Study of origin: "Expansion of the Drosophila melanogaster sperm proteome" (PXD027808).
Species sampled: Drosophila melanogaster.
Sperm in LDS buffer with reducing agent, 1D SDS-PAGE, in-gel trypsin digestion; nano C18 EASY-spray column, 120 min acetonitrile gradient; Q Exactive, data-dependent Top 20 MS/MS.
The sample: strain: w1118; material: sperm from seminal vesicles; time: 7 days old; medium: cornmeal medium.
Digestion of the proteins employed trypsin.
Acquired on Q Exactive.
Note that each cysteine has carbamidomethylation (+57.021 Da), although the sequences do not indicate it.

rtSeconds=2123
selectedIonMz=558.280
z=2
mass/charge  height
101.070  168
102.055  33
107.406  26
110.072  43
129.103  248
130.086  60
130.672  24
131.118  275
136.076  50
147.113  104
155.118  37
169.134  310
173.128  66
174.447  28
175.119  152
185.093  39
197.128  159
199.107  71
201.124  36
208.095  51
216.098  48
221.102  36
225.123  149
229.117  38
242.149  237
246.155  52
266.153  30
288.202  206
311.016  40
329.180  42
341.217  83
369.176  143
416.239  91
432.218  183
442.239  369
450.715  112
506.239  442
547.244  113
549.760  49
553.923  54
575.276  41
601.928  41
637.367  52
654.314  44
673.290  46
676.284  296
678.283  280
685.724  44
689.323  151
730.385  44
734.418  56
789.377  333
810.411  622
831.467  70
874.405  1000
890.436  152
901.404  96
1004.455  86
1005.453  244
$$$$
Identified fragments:
  101.070 immonium Q
  175.119 y1
  225.123 b2-NH3
  242.149 b2
  369.176 internal PVGD
  442.239 y4-CH4SO
  506.239 y4
  549.760 precursor-NH3++
  678.283 y6
  810.411 y8-CH4SO
  874.405 y8
First choice: LQPVGDPSM(ox)R [0.90]
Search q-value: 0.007
Organism: Drosophila melanogaster
Precursor neutral mass: 1114.545 Da
Stretches of unproven order: L1-Q2, P3-V4, G5-D6, P7-M9
Likely interfering peptide: ISQLEDGEAR [z=2] - b2 201.124, y2 246.155, b3 329.180, y4 432.218, y5 547.244, y6 676.284, y9 1004.455